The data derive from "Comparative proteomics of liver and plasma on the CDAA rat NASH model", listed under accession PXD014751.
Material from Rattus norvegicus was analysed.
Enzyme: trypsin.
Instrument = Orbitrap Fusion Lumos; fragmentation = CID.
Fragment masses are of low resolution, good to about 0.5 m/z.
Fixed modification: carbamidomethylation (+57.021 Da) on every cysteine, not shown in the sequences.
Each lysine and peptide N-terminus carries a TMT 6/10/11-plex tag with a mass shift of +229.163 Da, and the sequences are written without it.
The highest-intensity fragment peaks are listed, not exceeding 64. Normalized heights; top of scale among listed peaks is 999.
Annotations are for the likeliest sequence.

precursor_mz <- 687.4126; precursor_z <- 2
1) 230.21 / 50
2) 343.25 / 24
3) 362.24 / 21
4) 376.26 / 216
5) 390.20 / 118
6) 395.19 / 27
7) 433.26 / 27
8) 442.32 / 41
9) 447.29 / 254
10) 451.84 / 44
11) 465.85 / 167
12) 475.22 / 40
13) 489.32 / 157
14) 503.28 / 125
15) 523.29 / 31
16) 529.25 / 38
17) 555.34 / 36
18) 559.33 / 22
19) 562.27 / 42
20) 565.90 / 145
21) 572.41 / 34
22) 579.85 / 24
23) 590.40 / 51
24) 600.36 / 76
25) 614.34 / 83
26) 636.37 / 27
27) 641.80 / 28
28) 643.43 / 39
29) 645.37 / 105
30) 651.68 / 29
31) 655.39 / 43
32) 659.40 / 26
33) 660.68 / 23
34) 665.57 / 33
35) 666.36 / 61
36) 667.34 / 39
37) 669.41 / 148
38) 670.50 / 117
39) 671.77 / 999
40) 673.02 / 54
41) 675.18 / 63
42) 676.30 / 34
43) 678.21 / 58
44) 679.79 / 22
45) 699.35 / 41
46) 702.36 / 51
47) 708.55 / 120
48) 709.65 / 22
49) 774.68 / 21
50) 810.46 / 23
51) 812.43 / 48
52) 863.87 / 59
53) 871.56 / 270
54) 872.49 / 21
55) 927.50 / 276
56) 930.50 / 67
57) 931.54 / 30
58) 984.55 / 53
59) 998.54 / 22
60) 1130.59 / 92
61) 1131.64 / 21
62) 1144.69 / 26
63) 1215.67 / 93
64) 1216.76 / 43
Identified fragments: 362.24 [a1], 376.26 [y1], 390.20 [b1], 447.29 [y2], 475.22 [a2], 503.28 [b2], 562.27 [y3], 572.41 [a3], 600.36 [b3], 699.35 [b4], 812.43 [b5], 871.56 [y6], 872.49 [y6 iso1], 927.50 [b6], 984.55 [y7], 998.54 [b7]
Top hit: CLPVIDAK
Assignment confidence: secure
Mods: only the fixed ones; Chemical formula: C56[13C]8H110N12[15N]2O16S; Error: -3.5 ppm; Explained intensity: 32%; Bonds covered: 7 of 7; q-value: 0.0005; Observed mass: 1372.811 Da; Residues whose order the peaks leave open: none